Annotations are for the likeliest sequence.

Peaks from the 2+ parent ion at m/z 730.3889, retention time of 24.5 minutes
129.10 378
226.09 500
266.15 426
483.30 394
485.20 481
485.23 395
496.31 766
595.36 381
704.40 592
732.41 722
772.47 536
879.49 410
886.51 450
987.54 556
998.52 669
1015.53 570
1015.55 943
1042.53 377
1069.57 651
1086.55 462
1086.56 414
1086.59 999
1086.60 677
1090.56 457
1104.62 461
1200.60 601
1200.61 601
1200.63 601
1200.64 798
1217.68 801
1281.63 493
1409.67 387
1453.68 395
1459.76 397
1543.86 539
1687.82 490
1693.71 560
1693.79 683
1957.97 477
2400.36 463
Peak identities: 1217.68 [y10], 772.47 [b6], 886.51 [b7], 1015.53 [b8], 1086.56 [b9], 1200.61 [b10], 1200.64 [y10-NH3], 226.09 [b2-NH3], 998.52 [b8-NH3], 1069.57 [b9-NH3], 987.54 [a8], 1459.76 [p]
Matches: {"NQLFRINEANQL": "99%"}
Modifications: none; Elemental formula: C63H102N20O20; Calculated mass: 1458.7579 Da; Mass error: +3.6 ppm; Explained intensity: 32%; Backbone bonds with an ion: 6 of 11; Protein match: N-acetylgalactosaminyltransferase 7 (GALNT7, Q86SF2); Position in protein: 568-579; Organism: Homo sapiens; Observed mass: 1458.763 Da; Stretches of unproven order: N1-Q2, L3-I6, Q11-L12

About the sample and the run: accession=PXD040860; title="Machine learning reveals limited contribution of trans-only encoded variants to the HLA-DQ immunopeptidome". Sampled organism(s): Homo sapiens. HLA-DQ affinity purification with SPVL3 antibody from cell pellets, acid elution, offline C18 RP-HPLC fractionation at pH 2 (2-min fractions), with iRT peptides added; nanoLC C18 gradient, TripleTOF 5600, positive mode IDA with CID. Experimental condition: run type: fraction series; strain: IHW09063; material: HLA-homozygous B lymphoblastoid cells; medium: RPMI with 15% fetal bovine serum and sodium pyruvate; extract: HLA-DQ-bound peptides (SPVL3 antibody affinity eluate); fraction: RP-HPLC fraction 22. The peptides were analyzed without enzymatic digestion. The experiment used TripleTOF 5600 as its mass spectrometer.